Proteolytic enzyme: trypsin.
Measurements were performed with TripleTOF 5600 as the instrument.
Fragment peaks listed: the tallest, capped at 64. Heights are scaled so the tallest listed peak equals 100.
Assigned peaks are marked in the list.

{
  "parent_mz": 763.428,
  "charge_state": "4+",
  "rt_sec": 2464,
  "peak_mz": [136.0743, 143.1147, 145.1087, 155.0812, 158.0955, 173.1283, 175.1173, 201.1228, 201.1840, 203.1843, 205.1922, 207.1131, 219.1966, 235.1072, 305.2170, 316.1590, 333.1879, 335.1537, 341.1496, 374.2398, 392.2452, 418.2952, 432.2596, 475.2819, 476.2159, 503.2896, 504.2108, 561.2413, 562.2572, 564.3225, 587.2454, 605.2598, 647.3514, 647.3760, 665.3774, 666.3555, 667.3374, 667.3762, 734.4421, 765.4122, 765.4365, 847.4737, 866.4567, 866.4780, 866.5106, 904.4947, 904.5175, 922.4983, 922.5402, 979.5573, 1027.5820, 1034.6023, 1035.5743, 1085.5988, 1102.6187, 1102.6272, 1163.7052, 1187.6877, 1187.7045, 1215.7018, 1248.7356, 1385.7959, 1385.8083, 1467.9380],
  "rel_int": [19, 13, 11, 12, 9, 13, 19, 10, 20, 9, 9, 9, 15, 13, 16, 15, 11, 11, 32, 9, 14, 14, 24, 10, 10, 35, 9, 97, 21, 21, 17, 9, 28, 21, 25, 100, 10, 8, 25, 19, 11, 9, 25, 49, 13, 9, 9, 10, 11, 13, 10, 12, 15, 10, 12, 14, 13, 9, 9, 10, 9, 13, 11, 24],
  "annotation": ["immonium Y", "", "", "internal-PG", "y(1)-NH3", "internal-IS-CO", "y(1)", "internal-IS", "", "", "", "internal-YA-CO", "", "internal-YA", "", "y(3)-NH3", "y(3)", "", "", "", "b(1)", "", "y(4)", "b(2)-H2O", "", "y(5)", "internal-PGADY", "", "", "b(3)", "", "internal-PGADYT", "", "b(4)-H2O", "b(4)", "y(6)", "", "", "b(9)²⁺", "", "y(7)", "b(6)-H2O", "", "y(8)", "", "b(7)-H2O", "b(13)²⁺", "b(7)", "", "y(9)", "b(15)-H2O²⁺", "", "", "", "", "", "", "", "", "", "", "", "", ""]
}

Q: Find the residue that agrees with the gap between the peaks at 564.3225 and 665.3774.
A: A gap of 101.0549 fits threonine (T), residue mass 101.0477.

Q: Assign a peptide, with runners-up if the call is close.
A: (itraq8)-STATISGLK(itraq8)PGADYTITVYAVTGR (99%)

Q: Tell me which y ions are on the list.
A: y1, y3, y4, y5, y6, y7, y8 and y9.

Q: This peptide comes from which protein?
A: Fibronectin (FN1, A0ABI7ZUC0), residues 1592 to 1615.

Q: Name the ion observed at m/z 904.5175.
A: m/z 904.5175 = b(13)²⁺; the first 13 residues (STATISGLKPGAD), charge 2+.